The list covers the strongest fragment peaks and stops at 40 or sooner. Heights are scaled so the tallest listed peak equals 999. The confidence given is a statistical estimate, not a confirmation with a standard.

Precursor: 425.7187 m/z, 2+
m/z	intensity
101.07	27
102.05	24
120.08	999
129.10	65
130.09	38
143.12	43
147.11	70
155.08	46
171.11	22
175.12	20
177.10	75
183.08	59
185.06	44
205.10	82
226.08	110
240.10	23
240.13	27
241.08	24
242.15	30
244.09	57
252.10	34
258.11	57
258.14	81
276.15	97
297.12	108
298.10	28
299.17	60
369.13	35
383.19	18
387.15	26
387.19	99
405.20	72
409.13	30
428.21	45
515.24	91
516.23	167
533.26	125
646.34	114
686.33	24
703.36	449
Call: FGIQEEK [99%]
PTMs: none
Monoisotopic mass: 849.4232 Da
Precursor error: -0.5 ppm
Intensity explained: 80%
Cleavages seen: 6 of 6
Residues whose order the peaks leave open: none
Fragment ions: {"y1": 147.11, "y2": 276.15, "y3": 405.20, "y4": 533.26, "y5": 646.34, "y6": 703.36, "b2": 205.10, "y1-H2O": 129.10, "y1-NH3": 130.09, "y2-H2O": 258.14, "y4-H2O": 515.24, "y4-NH3": 516.23, "y6-NH3": 686.33, "a2": 177.10, "int GI-CO": 143.12, "int GI": 171.11, "int QE-H2O": 240.10, "int IQ": 242.15, "int QE": 258.11, "int GIQ": 299.17, "int QEE": 387.15, "int GIQE": 428.21, "immonium Q": 101.07, "immonium E": 102.05, "immonium F": 120.08}

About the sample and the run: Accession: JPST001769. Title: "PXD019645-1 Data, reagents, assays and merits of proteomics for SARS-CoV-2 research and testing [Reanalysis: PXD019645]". Protein digestion was performed with trypsin. Spectrometer: Orbitrap Fusion Lumos.